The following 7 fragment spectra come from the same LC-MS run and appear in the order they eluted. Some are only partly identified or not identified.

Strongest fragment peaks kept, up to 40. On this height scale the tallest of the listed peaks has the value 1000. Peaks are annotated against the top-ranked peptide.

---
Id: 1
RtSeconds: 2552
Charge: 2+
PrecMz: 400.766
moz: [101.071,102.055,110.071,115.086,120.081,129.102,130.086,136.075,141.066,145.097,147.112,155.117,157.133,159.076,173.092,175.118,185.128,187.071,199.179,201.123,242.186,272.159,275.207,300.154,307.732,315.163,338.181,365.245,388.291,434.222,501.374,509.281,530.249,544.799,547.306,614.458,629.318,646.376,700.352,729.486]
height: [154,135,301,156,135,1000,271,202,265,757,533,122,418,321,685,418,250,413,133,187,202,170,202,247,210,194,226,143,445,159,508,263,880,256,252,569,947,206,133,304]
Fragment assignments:
* 147.11 = y1+
* 275.21 = y2+
* 388.29 = y3+
* 501.37 = y4+
* 614.46 = y5+
* 307.73 = y5++
* 729.49 = y6+
* 365.25 = y6++
* 187.07 = b2+
* 300.15 = b3+
* 129.10 = y1-H2O+
* 130.09 = y1-NH3+
* 159.08 = a2+
* 272.16 = a3+
Likeliest peptide: ADLILKK (very likely)
Modifications: none
Bonds covered: 6 of 6
Order taken from the database: none

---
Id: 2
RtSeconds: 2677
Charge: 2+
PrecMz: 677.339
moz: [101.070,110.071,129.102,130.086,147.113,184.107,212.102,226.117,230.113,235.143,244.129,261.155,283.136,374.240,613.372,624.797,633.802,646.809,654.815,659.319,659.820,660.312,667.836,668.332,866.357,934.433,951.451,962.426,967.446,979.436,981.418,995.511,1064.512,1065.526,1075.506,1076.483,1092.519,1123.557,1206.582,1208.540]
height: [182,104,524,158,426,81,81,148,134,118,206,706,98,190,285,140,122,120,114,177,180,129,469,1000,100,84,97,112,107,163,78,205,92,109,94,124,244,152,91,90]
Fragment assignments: no assignments
Likeliest peptide: unassigned

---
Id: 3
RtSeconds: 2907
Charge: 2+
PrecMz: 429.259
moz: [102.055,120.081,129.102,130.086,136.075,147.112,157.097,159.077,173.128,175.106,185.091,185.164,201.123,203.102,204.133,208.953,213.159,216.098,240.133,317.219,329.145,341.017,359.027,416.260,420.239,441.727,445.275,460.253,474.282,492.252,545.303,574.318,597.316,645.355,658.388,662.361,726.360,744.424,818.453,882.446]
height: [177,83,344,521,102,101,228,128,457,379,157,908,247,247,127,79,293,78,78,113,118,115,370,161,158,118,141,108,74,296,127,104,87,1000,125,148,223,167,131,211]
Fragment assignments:
* 147.11 = y1+
* 204.13 = y2+
* 317.22 = y3+
* 445.28 = y5+
* 574.32 = y6+
* 645.36 = y7+
* 744.42 = y8+
* 213.16 = b2+
* 129.10 = y1-H2O+
* 130.09 = y1-NH3+
* 185.16 = a2+
* 329.15 = internal AEGA
* 102.06 = immonium E
Likeliest peptide: LVAEGAIGK (near certain)
Modifications: none
Bonds covered: 7 of 8
Order taken from the database: G5-A6

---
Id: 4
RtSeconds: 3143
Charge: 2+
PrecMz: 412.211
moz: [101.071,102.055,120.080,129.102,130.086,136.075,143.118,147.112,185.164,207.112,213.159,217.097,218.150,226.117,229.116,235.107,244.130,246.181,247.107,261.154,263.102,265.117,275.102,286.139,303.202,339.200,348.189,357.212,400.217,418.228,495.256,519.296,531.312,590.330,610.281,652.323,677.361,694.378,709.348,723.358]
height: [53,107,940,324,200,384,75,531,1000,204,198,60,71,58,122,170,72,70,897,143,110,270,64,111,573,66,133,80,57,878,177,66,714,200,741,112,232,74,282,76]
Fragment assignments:
* 147.11 = y1+
* 246.18 = y2+
* 303.20 = y3+
* 418.23 = y4+
* 531.31 = y5+
* 694.38 = y6+
* 129.10 = y1-H2O+
* 130.09 = y1-NH3+
* 400.22 = y4-H2O+
* 275.10 = b2-H2O+
* 102.06 = a1+
* 265.12 = a2+
* 286.14 = internal LDG
* 136.08 = immonium Y
Likeliest peptide: EYLDGVK (very likely)
Modifications: none
Bonds covered: 6 of 6
Order taken from the database: none

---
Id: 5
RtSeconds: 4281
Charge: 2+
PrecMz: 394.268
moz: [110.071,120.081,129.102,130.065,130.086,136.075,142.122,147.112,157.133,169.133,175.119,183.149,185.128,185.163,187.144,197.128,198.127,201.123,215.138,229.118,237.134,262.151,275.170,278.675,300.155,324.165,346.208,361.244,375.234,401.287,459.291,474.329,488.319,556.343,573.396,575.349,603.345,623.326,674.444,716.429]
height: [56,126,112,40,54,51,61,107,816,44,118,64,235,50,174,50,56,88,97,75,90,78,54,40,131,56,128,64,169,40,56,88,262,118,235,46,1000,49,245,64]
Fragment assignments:
* 147.11 = y1+
* 361.24 = y3+
* 474.33 = y4+
* 573.40 = y5+
* 674.44 = y6+
* 215.14 = b2+
* 129.10 = y1-H2O+
* 130.09 = y1-NH3+
* 197.13 = b2-H2O+
* 187.14 = a2+
Likeliest peptide: LTVLTIK (very likely)
Modifications: none
Bonds covered: 5 of 6
Order taken from the database: T5-I6
Apparently also in the isolation window: VHSWLPLAGAK (3+, m/z 393.56): b2+ 237.13, y3+ 275.17, b3+ 324.17, y4+ 346.21, y5+ 459.29, y6+ 556.34, b5+ 623.33

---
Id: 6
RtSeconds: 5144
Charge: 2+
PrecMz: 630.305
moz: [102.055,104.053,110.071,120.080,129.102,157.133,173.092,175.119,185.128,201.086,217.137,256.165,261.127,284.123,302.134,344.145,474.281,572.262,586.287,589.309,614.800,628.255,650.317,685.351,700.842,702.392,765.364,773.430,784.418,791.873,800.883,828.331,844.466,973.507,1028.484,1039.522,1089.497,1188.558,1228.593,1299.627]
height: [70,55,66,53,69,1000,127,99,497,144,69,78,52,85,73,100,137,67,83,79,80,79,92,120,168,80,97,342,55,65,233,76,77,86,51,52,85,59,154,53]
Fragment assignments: no assignments
Likeliest peptide: unidentified

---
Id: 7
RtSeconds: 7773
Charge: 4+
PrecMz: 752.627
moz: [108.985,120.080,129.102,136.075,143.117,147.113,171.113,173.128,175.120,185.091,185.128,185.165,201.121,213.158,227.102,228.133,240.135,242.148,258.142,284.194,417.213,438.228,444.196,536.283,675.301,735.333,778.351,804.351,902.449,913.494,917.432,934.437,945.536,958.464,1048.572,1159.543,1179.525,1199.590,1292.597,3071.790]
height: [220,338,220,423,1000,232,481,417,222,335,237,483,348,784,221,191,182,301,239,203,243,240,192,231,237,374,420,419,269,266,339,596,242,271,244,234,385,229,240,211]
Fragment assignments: no assignments
Likeliest peptide: unassigned

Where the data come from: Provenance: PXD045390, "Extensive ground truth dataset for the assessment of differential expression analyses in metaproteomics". Digestion: trypsin. Tandem mass spectra were obtained on Orbitrap Exploris 480 by means of HCD fragmentation.